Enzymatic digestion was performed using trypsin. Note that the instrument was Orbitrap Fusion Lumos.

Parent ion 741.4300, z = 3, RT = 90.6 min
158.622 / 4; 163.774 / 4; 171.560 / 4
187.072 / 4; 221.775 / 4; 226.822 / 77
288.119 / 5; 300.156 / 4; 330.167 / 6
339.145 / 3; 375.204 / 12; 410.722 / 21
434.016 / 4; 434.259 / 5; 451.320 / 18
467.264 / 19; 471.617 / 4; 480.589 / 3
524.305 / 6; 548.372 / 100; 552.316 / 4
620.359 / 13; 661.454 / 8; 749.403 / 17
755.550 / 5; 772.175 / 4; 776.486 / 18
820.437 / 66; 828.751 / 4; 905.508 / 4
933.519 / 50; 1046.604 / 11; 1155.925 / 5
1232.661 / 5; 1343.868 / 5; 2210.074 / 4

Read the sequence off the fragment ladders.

The precursor m/z of 741.4300 at charge 3+ translates to a neutral mass of 2221.268 Da.

With water plus a proton (19.018) as the starting point, the y ladder from the C-terminus reads:
y1 451.320: +432.302 = K(+304.21)
y2 548.372: +97.052 = P
y3 661.454: +113.082 = L/I
y4 776.486: +115.032 = D
Delta (MH+ - last y): 1445.79 = residues not identified by this step

For the b series, read from the N-terminus and start from a proton (1.007):
b1 434.259: +433.252 = E with the terminal +304.21
b3 620.359: +186.100 = a gap consistent with S + V
b4 749.403: +129.044 = E
b5 820.437: +71.034 = A
b6 933.519: +113.082 = L/I
b7 1046.604: +113.085 = L/I
b9 1232.661: +186.057 = a gap consistent with A + D, or E + G

The complement of y 776.486 lies 214.14 from b 1232.661: a gap consistent with L/I + T

So far the sequence reads (tmtpro)-E(186.100 Da)EALL(186.057 Da)(214.14 Da)DLPK(tmtpro), with masses in place of the unread parts. I and L are not distinguished.

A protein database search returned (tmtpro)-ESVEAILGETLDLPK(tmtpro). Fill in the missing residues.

Gap 186.100 -> SV (186.100)
Gap 186.057 -> GE (186.064)
Gap 214.14 -> TL (214.132)
Whole peptide: calculated 2221.270 Da, measured 2221.268.

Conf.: 0.99
Labelled peaks:
y1	451.320
y2	548.372
y3	661.454
y4	776.486
b1	434.259
b3	620.359
b4	749.403
b5	820.437
b6	933.519
b7	1046.604
b9	1232.661
int(GE)	187.072
int(GET)	288.119
int(VEA)	300.156
int(TLD)	330.167